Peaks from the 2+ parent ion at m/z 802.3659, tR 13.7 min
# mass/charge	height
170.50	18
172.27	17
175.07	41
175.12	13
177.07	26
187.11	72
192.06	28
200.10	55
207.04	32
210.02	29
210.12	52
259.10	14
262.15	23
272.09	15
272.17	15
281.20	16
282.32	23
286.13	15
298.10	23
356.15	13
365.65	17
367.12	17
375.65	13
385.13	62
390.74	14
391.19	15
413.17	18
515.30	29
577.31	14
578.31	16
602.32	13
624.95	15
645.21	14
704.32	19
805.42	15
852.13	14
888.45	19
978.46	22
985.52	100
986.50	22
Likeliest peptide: [+42.0106]-ASDC[+71.0371]EPALNQAESR
Match confidence: 0.90
Neutral mass: 1602.717 Da
Assigned peaks:
y9	985.52
y2	262.15
b3-H2O	298.10
y6	704.32
y8	888.45
y3	391.19
y1	175.12

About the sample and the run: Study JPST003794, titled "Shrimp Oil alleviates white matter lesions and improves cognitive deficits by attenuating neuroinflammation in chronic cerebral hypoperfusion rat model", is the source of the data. Sample conditions: organism: Rattus norvegicus; material: brain; group: V. Proteins were cut into peptides with trypsin.